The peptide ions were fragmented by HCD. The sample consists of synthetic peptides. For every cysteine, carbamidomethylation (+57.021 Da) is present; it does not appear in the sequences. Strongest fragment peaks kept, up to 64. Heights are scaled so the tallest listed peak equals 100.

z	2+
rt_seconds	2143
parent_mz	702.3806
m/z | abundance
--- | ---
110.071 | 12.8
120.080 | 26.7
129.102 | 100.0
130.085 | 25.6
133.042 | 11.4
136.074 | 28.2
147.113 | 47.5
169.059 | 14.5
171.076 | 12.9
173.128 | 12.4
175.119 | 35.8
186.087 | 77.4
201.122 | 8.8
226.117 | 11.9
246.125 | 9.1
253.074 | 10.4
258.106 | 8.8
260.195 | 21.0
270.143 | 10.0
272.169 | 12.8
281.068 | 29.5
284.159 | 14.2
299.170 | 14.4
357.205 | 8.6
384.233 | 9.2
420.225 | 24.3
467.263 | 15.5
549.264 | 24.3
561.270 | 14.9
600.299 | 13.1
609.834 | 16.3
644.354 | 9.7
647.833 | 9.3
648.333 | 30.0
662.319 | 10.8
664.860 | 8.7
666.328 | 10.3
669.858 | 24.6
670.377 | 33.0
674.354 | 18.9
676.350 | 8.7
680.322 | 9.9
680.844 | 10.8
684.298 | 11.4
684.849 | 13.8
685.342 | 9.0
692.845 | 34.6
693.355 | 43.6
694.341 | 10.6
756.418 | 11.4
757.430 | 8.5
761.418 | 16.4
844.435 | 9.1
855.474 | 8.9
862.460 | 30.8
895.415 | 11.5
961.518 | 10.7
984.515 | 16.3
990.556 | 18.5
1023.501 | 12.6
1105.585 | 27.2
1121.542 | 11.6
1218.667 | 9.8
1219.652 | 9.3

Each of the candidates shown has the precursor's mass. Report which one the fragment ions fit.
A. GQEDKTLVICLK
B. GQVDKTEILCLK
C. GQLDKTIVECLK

The answer is GQLDKTIVECLK, option C. In terms of matched b and y ions, the counts are 6 for A, 6 for B and 14 for C.

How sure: 99%
Peak labels:
| m/z | ion |
|---|---|
| 129.102 | y1-H2O+ |
| 186.087 | b2+ |
| 147.113 | y1+ |
| 862.460 | y7+ |
| 648.333 | y5+ |
| 1105.585 | y9+ |
| 130.085 | y1-NH3+ |
| 420.225 | y3+ |
| 549.264 | y4+ |
| 260.195 | y2+ |
| 990.556 | y8+ |
| 761.418 | y6+ |
| 609.834 | y10++ |
| 169.059 | b2-NH3+ |
| 299.170 | b3+ |
| 756.418 | b7+ |
| 133.042 | C(cam) immonium |
| 1218.667 | y10+ |
| 664.860 | y11-H2O++ |